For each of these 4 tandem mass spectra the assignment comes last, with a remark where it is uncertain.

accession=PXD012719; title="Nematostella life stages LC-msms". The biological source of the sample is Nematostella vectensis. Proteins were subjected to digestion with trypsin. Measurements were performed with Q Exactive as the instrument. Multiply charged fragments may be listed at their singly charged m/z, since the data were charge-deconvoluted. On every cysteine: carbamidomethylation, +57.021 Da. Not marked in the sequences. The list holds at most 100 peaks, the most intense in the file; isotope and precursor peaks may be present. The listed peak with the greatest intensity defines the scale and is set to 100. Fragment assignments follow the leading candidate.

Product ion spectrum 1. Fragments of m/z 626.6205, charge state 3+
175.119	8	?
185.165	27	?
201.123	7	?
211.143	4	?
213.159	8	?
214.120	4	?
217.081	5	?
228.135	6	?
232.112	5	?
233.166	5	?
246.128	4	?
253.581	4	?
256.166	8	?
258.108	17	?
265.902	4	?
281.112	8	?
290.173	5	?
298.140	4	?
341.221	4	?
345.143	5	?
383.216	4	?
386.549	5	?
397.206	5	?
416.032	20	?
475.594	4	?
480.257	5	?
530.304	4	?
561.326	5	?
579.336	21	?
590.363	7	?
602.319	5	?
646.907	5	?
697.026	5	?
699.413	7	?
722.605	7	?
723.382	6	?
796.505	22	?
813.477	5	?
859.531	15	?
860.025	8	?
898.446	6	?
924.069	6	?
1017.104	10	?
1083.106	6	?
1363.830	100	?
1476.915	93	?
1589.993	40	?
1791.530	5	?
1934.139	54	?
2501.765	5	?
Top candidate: not identified

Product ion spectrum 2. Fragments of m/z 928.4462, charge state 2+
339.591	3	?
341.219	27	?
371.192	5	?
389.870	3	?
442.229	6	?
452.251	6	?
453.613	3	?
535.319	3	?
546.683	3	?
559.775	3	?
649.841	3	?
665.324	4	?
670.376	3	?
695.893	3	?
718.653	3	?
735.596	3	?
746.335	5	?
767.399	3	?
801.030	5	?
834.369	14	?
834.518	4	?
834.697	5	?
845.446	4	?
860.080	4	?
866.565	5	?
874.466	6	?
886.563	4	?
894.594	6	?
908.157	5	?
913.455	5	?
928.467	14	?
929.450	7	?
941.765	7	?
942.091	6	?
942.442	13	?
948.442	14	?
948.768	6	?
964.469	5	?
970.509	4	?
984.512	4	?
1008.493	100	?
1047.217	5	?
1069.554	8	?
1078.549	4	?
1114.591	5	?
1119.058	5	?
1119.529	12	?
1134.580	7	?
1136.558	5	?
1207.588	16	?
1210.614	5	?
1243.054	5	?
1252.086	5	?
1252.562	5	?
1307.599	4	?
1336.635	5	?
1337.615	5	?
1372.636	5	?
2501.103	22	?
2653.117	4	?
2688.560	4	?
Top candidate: no peptide assigned

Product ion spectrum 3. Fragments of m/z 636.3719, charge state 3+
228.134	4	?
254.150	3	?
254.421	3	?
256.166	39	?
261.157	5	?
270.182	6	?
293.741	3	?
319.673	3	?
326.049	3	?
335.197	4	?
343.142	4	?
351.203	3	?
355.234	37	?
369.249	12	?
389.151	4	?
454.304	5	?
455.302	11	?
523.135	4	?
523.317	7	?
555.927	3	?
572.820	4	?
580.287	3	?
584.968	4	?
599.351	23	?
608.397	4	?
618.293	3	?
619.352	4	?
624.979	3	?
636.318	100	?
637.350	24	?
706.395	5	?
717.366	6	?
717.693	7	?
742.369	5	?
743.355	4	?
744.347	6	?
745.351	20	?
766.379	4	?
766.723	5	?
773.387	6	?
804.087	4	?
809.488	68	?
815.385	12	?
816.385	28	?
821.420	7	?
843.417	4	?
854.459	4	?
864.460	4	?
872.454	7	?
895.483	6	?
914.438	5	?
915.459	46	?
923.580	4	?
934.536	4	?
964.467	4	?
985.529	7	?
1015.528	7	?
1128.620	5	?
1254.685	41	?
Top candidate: no confident match

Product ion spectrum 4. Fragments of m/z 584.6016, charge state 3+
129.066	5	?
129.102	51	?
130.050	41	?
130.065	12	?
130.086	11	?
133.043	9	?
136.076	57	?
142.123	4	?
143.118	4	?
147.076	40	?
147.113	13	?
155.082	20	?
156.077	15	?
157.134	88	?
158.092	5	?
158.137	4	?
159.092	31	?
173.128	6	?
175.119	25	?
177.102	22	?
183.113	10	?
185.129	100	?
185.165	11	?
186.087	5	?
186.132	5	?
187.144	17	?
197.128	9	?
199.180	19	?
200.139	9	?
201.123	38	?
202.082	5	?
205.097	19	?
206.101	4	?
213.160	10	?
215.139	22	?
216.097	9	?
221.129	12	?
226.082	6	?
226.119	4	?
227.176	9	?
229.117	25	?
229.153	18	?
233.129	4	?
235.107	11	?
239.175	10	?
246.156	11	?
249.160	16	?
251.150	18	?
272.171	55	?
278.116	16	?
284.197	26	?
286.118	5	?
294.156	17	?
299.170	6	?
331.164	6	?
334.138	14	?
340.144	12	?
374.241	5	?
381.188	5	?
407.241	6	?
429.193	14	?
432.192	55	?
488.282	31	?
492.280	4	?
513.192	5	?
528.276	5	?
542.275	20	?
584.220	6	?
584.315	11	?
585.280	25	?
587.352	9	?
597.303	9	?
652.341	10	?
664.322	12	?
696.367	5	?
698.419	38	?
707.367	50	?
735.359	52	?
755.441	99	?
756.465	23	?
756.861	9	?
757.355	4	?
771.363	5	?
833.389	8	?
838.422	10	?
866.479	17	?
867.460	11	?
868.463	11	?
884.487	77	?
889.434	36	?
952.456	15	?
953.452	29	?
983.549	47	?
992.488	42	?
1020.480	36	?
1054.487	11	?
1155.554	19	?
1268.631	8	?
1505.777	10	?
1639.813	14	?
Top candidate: unidentified